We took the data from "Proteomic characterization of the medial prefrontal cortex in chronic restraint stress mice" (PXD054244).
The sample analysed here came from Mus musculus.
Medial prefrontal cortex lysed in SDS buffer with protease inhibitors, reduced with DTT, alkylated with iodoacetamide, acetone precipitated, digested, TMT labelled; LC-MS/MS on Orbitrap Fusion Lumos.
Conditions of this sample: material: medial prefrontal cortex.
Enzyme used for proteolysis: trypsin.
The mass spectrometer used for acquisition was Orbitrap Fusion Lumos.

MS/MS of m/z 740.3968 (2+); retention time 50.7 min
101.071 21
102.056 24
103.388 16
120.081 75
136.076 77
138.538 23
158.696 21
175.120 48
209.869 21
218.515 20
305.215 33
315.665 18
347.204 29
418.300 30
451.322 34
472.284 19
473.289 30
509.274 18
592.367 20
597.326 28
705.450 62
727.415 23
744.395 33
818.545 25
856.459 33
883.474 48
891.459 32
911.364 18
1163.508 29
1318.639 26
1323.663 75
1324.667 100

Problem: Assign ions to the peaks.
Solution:
- 175.120: y1 +R
- 347.204: y3 +AT
- 883.474: y7
- 597.326: b2 +[+304.2071]-YE
- 744.395: b3 +F
- 891.459: b4 +F
- 102.056: immonium E
- 120.081: immonium F
- 136.076: immonium Y
- 305.215: intact tag

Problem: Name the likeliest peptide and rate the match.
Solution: {"[+304.2071]-YEFFLEATR": "98%"}

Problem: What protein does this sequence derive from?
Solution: F-box only protein 38 (Fbxo38, Q8BMI0), residues 1068 to 1076.